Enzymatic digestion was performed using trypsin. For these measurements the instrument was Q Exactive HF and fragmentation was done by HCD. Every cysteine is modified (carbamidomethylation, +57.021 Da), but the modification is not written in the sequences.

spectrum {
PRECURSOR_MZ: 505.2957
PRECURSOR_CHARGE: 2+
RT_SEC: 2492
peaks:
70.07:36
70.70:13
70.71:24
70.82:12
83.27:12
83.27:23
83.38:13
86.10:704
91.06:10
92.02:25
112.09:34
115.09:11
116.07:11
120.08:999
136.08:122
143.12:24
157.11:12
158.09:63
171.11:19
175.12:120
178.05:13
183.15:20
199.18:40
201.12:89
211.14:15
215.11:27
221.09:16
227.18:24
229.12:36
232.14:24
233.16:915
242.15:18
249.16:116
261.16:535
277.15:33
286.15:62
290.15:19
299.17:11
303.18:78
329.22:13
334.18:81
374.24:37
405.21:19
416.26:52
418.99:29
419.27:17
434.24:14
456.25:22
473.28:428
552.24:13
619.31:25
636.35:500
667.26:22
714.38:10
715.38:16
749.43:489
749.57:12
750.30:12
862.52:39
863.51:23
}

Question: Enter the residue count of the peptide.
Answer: 9 residues long.

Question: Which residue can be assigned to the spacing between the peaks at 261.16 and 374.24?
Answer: The gap equals 113.08 and corresponds to leucine or isoleucine (L/I), which has a residue mass of 113.08.

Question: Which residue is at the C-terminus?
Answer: Arginine (R)

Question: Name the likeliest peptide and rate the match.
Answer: FLLYGLAGR (confidence 99%)

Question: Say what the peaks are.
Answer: 86.10 [immonium L/I] | 112.09 [immonium R-17] | 120.08 [immonium F] | 136.08 [immonium Y] | 143.12 [int. GL-28] | 157.11 [y1-18] | 158.09 [y1-17] | 171.11 [int. GL] | 175.12 [y1] | 199.18 [int. LL-28] | 215.11 [y2-17] | 221.09 [int. YG] | 227.18 [int. LL] | 232.14 [y2] | 233.16 [a2] | 242.15 [int. GLA] | 249.16 [int. LY-28] | 261.16 [b2] | 277.15 [int. LY] | 286.15 [y3-17] | 299.17 [int. GLAG] | 303.18 [y3] | 334.18 [int. LYG] | 374.24 [b3] | 405.21 [int. YGLA] | 416.26 [y4] | 456.25 [y5-17] | 473.28 [y5] | 619.31 [y6-17] | 636.35 [y6] | 749.43 [y7] | 862.52 [y8]